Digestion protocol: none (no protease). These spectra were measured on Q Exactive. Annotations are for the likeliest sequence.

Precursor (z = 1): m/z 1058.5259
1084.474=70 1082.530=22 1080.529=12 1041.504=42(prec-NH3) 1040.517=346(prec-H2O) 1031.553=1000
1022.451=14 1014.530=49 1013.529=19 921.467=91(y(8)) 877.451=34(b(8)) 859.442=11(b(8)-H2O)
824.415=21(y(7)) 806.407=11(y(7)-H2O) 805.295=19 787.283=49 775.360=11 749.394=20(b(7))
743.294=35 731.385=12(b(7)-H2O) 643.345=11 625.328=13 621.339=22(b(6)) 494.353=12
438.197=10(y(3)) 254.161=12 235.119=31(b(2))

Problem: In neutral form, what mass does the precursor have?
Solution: 1057.519 Da, where the mass equals 1 times (m/z − 1.00728).

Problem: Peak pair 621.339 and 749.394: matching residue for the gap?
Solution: The step is 128.055; glutamine (Q) has residue mass 128.059 and matches it.

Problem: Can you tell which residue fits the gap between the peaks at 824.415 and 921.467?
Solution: The gap amounts to 97.052; the matching residue is proline (P) at residue mass 97.053.

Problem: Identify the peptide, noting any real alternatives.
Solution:
1. HPSVSLQQY (90%)

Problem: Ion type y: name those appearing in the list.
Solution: y3, y7 and y8.